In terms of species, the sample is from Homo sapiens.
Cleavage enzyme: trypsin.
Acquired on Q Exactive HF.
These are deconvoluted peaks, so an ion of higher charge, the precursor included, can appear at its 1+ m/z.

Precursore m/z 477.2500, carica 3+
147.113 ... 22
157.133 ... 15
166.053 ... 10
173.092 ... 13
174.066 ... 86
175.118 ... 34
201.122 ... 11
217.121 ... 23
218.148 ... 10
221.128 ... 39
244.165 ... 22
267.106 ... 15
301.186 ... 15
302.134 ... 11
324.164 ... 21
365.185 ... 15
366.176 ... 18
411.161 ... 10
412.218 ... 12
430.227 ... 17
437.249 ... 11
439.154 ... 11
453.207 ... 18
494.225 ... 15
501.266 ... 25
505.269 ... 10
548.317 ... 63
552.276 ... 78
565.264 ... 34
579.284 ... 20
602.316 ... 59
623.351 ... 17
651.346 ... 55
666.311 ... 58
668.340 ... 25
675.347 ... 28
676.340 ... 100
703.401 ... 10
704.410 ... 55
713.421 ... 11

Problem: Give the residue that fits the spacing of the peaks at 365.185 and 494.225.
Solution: Difference 129.040, in line with glutamate (E) (residue mass 129.043).

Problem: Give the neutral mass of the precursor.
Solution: Computed: 1428.728 Da. Method: (m/z − 1.00728) × 3.

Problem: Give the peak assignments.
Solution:
147.113 y1 +K
218.148 y2 +A
365.185 y3 +M[+15.9949]
494.225 y4 +E
565.264 y5 +A
666.311 y6 +T
324.164 b3 +VSH
437.249 b4 +I
552.276 b5 +D
651.346 b6 +V
201.122 y2-NH3
301.186 y3-CH4SO
430.227 y4-CH4SO
501.266 y5-CH4SO
602.316 y6-CH4SO
623.351 a6
302.134 int(TAE)
366.176 int(HID)
453.207 int(SHID)

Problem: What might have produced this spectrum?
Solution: VSHIDVITAEM[+15.9949]AK
Reliability: 99%

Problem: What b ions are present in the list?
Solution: b3, b4, b5 and b6.

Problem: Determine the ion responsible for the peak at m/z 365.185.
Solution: m/z 365.185: y3, the last 3 residues (MAK), charge 1+.